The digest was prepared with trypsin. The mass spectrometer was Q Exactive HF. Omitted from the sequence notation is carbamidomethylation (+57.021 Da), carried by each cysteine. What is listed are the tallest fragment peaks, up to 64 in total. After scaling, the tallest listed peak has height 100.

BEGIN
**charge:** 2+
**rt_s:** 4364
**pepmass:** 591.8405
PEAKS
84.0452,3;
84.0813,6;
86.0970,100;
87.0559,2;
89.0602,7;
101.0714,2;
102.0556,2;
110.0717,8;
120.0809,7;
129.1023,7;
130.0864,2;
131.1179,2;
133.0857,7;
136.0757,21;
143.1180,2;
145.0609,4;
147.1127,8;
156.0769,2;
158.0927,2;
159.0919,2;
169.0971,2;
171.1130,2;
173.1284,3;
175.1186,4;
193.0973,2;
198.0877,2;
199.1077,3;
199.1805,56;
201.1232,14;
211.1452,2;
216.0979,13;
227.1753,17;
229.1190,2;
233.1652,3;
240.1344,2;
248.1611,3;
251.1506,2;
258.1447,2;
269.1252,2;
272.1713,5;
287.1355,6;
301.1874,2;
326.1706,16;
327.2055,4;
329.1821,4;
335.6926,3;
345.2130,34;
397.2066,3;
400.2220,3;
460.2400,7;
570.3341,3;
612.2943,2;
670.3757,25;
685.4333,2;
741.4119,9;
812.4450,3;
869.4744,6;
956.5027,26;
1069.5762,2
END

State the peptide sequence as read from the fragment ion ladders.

The neutral mass calculated from the precursor m/z 591.8405 and charge 2+ is 1181.666 Da.

Starting from water plus a proton (19.018), the y series reads from the C-terminus:
y1 147.1127: +128.0949 = K
y2 248.1611: +101.0484 = T
y3 345.2130: +97.0519 = P
y4 460.2400: +115.0270 = D
y6 670.3757: +210.1357 = perhaps L/I + P (order unknown)
y7 741.4119: +71.0362 = A
y8 812.4450: +71.0331 = A
y9 869.4744: +57.0294 = G
y10 956.5027: +87.0283 = S
y11 1069.5762: +113.0735 = L/I
Going from the last y ion to the whole peptide (MH+): 113.10 = L/I

Sequence with mass gaps: LLSGAA(210.1357 Da)DPTK. Each L may be isoleucine.

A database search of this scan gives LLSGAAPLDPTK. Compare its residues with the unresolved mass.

PL accounts for the 210.1357 gap (calc. 210.137).
Calculated mass 1181.666 Da; observed 1181.666 Da.

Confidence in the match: almost certain
Fragment ions: 147.1127 = y1, 248.1611 = y2, 345.2130 = y3, 460.2400 = y4, 670.3757 = y6, 335.6926 = y6^2, 741.4119 = y7, 812.4450 = y8, 869.4744 = y9, 956.5027 = y10, 1069.5762 = y11, 227.1753 = b2, 129.1023 = y1-H2O, 130.0864 = y1-NH3, 327.2055 = y3-H2O, 199.1805 = a2, 145.0609 = SG internal, 169.0971 = AP internal, 171.1130 = PT-CO internal, 173.1284 = LS-CO internal, 198.0877 = SGA-H2O internal, 199.1077 = PT internal, 201.1232 = LS internal, 211.1452 = PL internal, 216.0979 = SGA internal, 229.1190 = LD internal, 240.1344 = AAP internal, 258.1447 = LSG internal, 287.1355 = SGAA internal, 326.1706 = PLD internal, 329.1821 = LSGA internal, 397.2066 = APLD internal, 84.0813 = Imm-K-NH3, 86.0970 = Imm-L/I